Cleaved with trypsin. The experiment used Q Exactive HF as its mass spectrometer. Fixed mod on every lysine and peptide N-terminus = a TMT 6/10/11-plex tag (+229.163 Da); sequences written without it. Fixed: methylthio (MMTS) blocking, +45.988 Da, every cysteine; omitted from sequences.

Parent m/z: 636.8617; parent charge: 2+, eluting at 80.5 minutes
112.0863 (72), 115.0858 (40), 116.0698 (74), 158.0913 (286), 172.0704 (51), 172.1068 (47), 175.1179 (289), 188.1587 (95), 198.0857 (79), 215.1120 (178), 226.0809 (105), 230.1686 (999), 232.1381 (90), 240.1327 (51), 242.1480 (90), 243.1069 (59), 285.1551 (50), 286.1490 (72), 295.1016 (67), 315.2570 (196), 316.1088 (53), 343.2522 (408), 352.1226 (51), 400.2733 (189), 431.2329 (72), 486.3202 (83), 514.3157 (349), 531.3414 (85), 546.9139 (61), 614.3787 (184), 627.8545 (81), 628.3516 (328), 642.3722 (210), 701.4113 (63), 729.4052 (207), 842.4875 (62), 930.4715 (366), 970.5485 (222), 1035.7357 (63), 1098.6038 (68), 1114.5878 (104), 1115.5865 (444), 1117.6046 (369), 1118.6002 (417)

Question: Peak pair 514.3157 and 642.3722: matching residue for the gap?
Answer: The distance between the peaks is 128.0565, which fits the residue mass of glutamine (Q), 128.0586.

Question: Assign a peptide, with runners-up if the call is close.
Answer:
  LGNQSLQAGR: 99%

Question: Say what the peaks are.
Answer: 175.1179 -> y1, 232.1381 -> y2, 431.2329 -> y4, 930.4715 -> y9, 343.2522 -> b1, 400.2733 -> b2, 514.3157 -> b3, 642.3722 -> b4, 729.4052 -> b5, 842.4875 -> b6, 970.5485 -> b7, 1098.6038 -> b9, 158.0913 -> y1-NH3, 215.1120 -> y2-NH3, 286.1490 -> y3-NH3, 315.2570 -> a1, 486.3202 -> a3, 614.3787 -> a4, 701.4113 -> a5, 627.8545 -> precursor-H2O++, 628.3516 -> precursor-NH3++, 172.0704 -> int(GN), 242.1480 -> int(LQ), 243.1069 -> int(NQ), 112.0863 -> imm(R-NH3), 230.1686 -> tag ion

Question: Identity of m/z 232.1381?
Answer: The ion at m/z 232.1381 is y2, corresponding to the last 2 residues (GR), charge 1+.

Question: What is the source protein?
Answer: Ras-related protein Rab-31 (Rab31, Q6GQP4, Rattus norvegicus), residues 183 to 192.

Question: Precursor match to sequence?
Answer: The m/z should be 636.8647 in theory, so the error is -4.7 ppm.